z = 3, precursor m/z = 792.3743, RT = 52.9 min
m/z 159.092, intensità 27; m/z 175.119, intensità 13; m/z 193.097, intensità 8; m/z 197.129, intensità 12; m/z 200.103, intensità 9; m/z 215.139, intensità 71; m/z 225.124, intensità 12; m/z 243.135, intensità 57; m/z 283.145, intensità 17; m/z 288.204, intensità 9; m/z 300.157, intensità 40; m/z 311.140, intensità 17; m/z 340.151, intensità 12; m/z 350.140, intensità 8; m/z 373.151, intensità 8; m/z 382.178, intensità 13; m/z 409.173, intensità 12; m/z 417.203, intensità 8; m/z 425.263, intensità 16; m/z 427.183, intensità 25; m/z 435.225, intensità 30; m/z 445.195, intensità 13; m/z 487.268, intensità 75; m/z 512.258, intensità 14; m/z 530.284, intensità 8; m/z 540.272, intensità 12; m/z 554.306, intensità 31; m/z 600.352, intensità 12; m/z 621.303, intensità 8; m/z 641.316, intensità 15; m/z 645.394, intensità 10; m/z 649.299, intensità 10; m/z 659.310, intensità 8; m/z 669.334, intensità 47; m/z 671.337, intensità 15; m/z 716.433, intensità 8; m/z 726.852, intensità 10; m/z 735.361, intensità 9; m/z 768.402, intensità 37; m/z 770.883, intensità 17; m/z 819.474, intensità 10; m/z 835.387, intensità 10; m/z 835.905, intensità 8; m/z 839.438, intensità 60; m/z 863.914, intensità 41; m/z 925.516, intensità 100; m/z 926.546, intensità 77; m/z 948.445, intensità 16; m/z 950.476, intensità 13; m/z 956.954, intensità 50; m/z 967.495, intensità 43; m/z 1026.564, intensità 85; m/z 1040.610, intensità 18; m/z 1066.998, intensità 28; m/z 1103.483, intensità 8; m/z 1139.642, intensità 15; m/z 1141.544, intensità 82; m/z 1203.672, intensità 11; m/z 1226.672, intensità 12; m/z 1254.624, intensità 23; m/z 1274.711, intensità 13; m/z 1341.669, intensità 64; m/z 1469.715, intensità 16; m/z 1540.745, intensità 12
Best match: LEGYWGEAQSLC(pam)QAVDEHLR
Chance of being right: 90%
PTMs: propionamide on C12; Chemical formula: C103H155N29O34S; Error: -0.1 ppm; Protein match: Neurabin-2 (PPP1R9B, Q96SB3); Location: 723-742; Taxon: Homo sapiens; Neutral mass: 2374.101 Da
Ions assigned: Imm-W (159.092), y_1 (175.119), AQ internal (200.103), a_2 (215.139), b_2-H2O (225.124), b_2 (243.135), y_2 (288.204), b_3 (300.157), WGE internal (373.151), y_3 (425.263), y_4 (554.306), a_5 (621.303), b_5 (649.299), y_5 (669.334), y_11 2+ (671.337), y_12-NH3 2+ (726.852), y_12 2+ (735.361), y_6 (768.402), y_13 2+ (770.883), y_7 (839.438), y_15 2+ (863.914), y_16-NH3 2+ (948.445), y_8-NH3 (950.476), y_16 2+ (956.954), y_8 (967.495), y_18 2+ (1066.998), b_10-H2O (1103.483), y_9 (1141.544), y_10 (1254.624), y_11 (1341.669), y_12 (1469.715), y_13 (1540.745)

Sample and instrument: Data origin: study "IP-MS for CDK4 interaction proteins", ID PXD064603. The sample was sourced from Homo sapiens. Sample conditions: strain: HEK-293T; material: cells; genotype: Flag empty vector; treatment: anti-Flag immunoprecipitation; time: 48 h after transfection; extract: Flag M2-agarose pull-down, SDS-PAGE. Proteins were subjected to digestion with trypsin. The measurements used Orbitrap Fusion Lumos as the mass spectrometer and HCD for fragmentation.